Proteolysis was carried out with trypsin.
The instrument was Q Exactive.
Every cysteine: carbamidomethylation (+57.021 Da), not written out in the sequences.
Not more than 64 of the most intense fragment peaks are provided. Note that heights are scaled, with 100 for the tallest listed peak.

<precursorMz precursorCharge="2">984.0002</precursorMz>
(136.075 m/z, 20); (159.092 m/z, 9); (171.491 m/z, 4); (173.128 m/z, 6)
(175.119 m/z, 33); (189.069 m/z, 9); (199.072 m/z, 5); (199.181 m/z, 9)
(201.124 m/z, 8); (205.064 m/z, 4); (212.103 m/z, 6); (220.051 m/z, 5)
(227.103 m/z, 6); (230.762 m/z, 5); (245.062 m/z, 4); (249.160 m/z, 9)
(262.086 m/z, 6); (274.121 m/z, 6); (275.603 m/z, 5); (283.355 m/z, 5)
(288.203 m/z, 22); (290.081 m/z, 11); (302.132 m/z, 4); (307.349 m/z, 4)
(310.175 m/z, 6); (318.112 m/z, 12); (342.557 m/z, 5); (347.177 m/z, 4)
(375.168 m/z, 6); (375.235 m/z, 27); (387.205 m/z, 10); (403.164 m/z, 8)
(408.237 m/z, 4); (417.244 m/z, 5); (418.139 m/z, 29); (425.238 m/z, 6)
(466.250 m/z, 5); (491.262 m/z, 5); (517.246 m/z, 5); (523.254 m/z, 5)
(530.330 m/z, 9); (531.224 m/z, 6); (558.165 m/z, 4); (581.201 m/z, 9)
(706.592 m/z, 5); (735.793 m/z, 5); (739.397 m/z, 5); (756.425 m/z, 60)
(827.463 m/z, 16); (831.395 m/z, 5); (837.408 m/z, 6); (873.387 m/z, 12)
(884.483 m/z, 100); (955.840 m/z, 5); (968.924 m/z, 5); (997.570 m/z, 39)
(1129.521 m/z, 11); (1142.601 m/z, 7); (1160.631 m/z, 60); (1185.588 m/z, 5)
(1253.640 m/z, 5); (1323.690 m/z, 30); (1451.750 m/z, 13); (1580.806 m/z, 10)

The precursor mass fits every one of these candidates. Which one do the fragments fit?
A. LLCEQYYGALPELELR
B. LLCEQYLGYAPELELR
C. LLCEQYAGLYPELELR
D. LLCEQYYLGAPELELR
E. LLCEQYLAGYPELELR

Best fit: D

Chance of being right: 0.99
Peak annotations: 136.08 (Y immonium), 175.12 (y1), 199.18 (a2), 227.10 (internal PE), 262.09 (internal CE-CO), 274.12 (internal LC), 288.20 (y2), 290.08 (internal CE), 387.21 (b3), 403.16 (internal LCE), 417.24 (y3), 418.14 (internal CEQ), 530.33 (y4), 531.22 (internal LCEQ), 581.20 (internal CEQY), 739.40 (y6-NH3), 756.43 (y6), 827.46 (y7), 884.48 (y8), 997.57 (y9), 1160.63 (y10), 1323.69 (y11), 1451.75 (y12), 1580.81 (y13)